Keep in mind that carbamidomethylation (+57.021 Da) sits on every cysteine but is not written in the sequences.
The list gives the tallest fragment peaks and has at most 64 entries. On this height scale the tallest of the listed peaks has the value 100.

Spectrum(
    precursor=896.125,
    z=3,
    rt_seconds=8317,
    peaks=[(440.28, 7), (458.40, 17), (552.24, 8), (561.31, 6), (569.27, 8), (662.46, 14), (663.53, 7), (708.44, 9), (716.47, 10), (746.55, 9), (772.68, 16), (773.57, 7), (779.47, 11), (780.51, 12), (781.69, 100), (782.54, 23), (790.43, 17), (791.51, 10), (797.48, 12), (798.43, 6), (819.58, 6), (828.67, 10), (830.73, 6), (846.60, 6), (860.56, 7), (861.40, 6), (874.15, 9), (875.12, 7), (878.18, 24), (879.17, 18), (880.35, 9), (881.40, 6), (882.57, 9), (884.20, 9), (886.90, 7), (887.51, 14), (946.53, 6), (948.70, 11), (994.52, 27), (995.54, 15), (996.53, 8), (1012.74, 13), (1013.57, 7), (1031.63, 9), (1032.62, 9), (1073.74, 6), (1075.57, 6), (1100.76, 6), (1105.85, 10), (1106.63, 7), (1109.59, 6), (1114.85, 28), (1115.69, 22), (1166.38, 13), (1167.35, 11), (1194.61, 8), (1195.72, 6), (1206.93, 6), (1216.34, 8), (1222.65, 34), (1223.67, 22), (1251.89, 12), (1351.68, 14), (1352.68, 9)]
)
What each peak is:
458.40: y4
662.46: y6
790.43: y7
1031.63: y9
1194.61: y10
1216.34: y22^2
1251.89: y23^2
569.27: b11^2
828.67: b16^2
440.28: y4-H2O
1100.76: y20-H2O^2
1222.65: a12
663.53: y6+i
791.51: y7+i
1195.72: y10+i
Top hit: IAAVNADEHQ[+0.9840]SLGGQYQIQGFPTIK
ID confidence: 35%
Could also be: IAAVN[+0.9840]ADEHQSLGGQYQIQGFPTIK (25%); IAAVNADEHQSLGGQ[+0.9840]YQIQGFPTIK (15%); IAAVNADEHQSLGGQYQIQGFPTIK at M+1 (10%)
Measured neutral mass: 2685.353 Da

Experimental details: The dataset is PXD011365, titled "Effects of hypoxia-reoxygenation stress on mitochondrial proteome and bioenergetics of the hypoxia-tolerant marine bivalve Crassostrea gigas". The biological material was derived from Magallana gigas. Sample details: material: gill mitochondria; extract: phosphoprotein-enriched mitochondrial proteins. Digestion enzyme: trypsin. The fragments were produced by CID. Fragments were measured at unit resolution, so match them within 0.5 m/z.